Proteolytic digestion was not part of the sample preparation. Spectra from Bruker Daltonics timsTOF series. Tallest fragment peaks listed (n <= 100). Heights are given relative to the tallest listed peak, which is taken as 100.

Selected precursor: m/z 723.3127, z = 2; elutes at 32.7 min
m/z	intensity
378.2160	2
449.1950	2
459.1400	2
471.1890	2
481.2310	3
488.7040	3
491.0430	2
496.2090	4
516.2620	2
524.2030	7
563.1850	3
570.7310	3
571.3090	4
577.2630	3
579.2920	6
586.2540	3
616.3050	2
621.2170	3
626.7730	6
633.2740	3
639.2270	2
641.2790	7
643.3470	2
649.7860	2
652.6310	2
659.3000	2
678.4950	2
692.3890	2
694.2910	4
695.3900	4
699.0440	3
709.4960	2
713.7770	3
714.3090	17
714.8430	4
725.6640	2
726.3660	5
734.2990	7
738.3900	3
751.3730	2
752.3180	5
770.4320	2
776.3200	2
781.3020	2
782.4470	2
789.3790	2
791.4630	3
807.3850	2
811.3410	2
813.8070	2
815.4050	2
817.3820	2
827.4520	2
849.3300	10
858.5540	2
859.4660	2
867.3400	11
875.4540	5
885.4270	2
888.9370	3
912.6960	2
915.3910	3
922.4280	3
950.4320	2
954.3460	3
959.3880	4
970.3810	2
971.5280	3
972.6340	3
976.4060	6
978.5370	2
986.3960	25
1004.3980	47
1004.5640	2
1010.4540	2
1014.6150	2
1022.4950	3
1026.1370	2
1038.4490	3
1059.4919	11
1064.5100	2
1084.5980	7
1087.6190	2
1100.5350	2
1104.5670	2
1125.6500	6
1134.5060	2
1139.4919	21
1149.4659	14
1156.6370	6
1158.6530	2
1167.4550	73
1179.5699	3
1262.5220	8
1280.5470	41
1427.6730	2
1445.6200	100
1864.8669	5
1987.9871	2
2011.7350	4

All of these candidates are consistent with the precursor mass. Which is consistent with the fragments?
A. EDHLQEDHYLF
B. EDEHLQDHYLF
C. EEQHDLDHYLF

Option C. The counts of b and y ions that match are 7 for A, 6 for B and 11 for C.

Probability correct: 99%
Interpreted peaks:
- 496.2090: a4
- 524.2030: b4
- 579.2920: y4
- 621.2170: b5-18
- 639.2270: b5
- 649.7860: y10-18^2
- 714.3090: p-18^2
- 734.2990: b6-18
- 752.3180: b6
- 789.3790: y6-18
- 807.3850: y6
- 849.3300: b7-18
- 867.3400: b7
- 922.4280: y7
- 976.4060: a8
- 986.3960: b8-18
- 1004.3980: b8
- 1059.4919: y8
- 1149.4659: b9-18
- 1167.4550: b9
- 1262.5220: b10-18
- 1280.5470: b10
- 1445.6200: p